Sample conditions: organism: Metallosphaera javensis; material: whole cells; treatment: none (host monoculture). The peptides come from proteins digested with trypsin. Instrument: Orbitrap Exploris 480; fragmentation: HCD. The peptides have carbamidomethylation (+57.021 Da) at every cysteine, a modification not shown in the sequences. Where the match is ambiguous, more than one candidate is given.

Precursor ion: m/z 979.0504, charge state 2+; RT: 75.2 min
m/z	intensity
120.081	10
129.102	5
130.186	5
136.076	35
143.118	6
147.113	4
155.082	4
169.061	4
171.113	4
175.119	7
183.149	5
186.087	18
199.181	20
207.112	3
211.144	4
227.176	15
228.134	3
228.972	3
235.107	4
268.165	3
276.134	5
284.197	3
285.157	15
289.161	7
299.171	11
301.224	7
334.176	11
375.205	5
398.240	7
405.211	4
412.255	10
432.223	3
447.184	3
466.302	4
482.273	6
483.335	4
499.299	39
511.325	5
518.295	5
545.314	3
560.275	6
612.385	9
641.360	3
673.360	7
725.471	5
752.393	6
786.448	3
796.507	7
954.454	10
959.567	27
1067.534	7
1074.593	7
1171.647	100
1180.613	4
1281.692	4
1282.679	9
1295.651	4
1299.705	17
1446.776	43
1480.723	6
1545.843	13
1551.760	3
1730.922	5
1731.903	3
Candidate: LIGQVFQPDYALLPIGGR
Confidence in the match: secure
Next best: none found
Elemental formula: C92H145N23O24; Precursor error: +1.5 ppm; Share of listed intensity explained: 83%; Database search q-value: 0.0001; Observed mass: 1956.086 Da; Order taken from the database: P14-I15
Annotation: immonium F at 120.081; immonium Y at 136.076; internal-IG-28 at 143.118; internal-IG at 171.113; y1 at 175.119; internal-LP-28 at 183.149; internal-GQ at 186.087; a2 at 199.181; internal-YA-28 at 207.112; internal-LP at 211.144; b2 at 227.176; internal-QV at 228.134; internal-YA at 235.107; internal-PIG at 268.165; internal-FQ at 276.134; b3 at 284.197; internal-GQV at 285.157; y3 at 289.161; internal-IGQ at 299.171; internal-QVF at 375.205; internal-IGQV at 398.240; b4 at 412.255; internal-GQVF at 432.223; internal-PDYA at 447.184; y5-17 at 482.273; y5 at 499.299; b5 at 511.325; internal-PDYAL at 560.275; y6 at 612.385; b6-17 at 641.360; internal-PDYALL at 673.360; y7 at 725.471; b7 at 786.448; y8 at 796.507; y9 at 959.567; y10 at 1074.593; y11 at 1171.647; y12-18 at 1281.692; y12-17 at 1282.679; y12 at 1299.705; y13 at 1446.776; y14 at 1545.843; y16 at 1730.922